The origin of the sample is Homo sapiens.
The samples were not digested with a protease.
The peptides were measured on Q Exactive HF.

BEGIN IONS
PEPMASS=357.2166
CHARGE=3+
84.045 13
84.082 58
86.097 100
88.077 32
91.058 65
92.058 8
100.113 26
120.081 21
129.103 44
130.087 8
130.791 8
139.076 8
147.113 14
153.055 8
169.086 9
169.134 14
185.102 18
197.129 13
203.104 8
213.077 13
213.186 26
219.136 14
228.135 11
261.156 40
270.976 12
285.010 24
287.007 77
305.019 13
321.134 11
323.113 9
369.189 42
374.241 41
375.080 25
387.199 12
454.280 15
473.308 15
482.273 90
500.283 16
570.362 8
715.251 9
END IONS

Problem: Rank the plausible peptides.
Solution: ETRIPVINK
Estimated confidence: very high

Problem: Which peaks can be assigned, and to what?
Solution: [(84.045, "imm(E-H2O)"), (84.082, "imm(K-NH3)"), (86.097, "imm(L/I)"), (129.103, "y(1)-H2O"), (130.087, "y(1)-NH3"), (147.113, "y(1)"), (203.104, "a(2)"), (261.156, "y(2)"), (369.189, "b(3)-H2O"), (374.241, "y(3)"), (387.199, "b(3)"), (473.308, "y(4)"), (482.273, "b(4)-H2O"), (500.283, "b(4)"), (570.362, "y(5)")]